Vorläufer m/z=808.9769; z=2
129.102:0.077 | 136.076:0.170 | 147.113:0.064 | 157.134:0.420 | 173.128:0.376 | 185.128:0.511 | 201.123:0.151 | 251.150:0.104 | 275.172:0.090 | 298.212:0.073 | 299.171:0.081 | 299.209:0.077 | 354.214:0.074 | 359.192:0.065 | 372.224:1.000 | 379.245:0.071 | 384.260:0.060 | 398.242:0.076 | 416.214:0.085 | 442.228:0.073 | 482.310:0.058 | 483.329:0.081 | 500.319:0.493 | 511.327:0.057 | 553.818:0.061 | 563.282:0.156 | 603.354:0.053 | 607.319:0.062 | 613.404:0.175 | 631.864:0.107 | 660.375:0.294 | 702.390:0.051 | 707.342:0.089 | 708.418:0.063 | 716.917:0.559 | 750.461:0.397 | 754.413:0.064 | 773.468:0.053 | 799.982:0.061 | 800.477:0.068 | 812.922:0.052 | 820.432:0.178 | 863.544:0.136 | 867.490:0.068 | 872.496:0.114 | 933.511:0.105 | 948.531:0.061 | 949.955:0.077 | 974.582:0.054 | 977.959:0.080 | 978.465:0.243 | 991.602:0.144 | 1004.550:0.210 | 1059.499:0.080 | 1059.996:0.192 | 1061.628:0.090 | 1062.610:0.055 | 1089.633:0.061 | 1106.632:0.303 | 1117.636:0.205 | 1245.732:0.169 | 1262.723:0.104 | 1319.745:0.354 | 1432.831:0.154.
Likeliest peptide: AILGGVDQIHIKPGAK (confident)
Mass error: -1.1 ppm; Protein: rRNA 2'-O-methyltransferase fibrillarin (FBL, P22087); Location: 147-162; Organism: Homo sapiens; Neutral mass: 1615.939 Da
Annotated peaks: y1-H2O 129.102, y1 147.113, a2 157.134, b2 185.128, y2-NH3 201.123, internal-IH 251.150, y3 275.172, b3 298.212, y4-H2O 354.214, y4 372.224, internal-HIK 379.245, a6 483.329, y5 500.319, b6 511.327, y10++ 553.818, y11++ 603.354, y6 613.404, y12++ 631.864, y13++ 660.375, y14++ 716.917, y7 750.461, b8 754.413, y8 863.544, b9 867.490, y9-NH3 974.582, y9 991.602, b10 1004.550, y10 1106.632, b11 1117.636, b12 1245.732, y12 1262.723, y13 1319.745, y14 1432.831

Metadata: Sample organism: Homo sapiens. The sample: run type: fraction series; strain: Hep3B; material: cells; health: hepatocellular carcinoma; method: Q Exactive, data-dependent LC-MS/MS; fraction: fraction 11. These are HCD spectra.